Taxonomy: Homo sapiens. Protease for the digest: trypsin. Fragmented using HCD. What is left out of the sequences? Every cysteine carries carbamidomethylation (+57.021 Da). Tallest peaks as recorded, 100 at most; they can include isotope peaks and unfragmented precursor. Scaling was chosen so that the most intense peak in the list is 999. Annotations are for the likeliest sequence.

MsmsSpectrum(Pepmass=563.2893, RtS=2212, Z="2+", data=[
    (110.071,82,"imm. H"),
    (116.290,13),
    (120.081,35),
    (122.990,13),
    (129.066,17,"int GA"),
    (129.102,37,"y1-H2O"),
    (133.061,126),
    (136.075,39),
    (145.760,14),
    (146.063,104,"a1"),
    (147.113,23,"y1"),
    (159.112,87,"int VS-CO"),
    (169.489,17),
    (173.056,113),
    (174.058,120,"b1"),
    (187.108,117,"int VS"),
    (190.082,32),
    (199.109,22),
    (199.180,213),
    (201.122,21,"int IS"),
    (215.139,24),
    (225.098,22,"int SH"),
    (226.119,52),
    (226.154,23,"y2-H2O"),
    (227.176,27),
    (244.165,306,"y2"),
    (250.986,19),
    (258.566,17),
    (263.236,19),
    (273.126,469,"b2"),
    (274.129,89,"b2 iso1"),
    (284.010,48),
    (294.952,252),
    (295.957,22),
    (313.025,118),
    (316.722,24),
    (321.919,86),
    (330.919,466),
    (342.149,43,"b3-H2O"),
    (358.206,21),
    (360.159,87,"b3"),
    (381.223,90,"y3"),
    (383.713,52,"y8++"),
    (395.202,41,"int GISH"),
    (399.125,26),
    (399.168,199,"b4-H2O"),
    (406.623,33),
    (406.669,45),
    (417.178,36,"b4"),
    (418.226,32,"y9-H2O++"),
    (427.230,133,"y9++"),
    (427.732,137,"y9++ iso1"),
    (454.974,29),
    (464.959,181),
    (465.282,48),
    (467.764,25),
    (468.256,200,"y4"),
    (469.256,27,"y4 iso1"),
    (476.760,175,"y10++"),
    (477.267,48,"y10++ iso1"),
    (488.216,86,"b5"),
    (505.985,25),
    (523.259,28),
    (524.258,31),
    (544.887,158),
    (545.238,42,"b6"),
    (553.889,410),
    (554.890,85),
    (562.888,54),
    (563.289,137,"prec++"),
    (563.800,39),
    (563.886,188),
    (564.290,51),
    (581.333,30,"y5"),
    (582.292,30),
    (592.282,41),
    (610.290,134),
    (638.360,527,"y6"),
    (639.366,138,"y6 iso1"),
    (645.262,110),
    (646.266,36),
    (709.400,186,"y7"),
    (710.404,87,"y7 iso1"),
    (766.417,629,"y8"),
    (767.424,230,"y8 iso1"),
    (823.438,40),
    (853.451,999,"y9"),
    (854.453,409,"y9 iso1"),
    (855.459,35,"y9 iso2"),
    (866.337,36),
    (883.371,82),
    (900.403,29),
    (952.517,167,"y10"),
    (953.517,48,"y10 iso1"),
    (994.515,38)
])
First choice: [Acetyl]-MVSGAGISHPK
Match probability: 99%
Modifications: acetylation on the N-terminus; Formula: C48H80N14O15S; Share of listed intensity explained: 63%; Bond coverage: 10 of 10; Protein match: Zinc finger protein 18 (ZNF18, P17022); Position in protein: 247-257; Taxon: Homo sapiens; Measured neutral mass: 1124.564 Da